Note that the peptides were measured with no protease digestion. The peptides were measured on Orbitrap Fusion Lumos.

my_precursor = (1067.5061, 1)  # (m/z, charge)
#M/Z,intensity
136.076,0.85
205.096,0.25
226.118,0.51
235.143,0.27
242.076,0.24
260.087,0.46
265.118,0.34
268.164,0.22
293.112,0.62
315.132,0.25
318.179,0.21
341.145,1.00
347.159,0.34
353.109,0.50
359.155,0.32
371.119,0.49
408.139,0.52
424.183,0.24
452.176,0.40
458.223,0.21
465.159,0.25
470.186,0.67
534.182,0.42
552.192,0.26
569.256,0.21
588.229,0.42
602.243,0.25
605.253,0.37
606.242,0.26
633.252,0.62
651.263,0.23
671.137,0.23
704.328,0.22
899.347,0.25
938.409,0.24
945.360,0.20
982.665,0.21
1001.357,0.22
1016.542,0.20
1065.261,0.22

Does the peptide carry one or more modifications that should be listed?
Negative.

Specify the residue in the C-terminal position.
W = tryptophan.

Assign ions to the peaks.
205.096 y1
318.179 y2
293.112 b2
408.139 b3
465.159 b4
552.192 b5
651.263 b6
534.182 b5-H2O
633.252 b6-H2O
265.118 a2
242.076 DGS-H2O internal
260.087 DGS internal
359.155 DGSV internal
136.076 Y immonium

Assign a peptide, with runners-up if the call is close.
YEDGSVVLW
Confidence: 99%
Runners-up: none

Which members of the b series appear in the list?
b2, b3, b4, b5 and b6.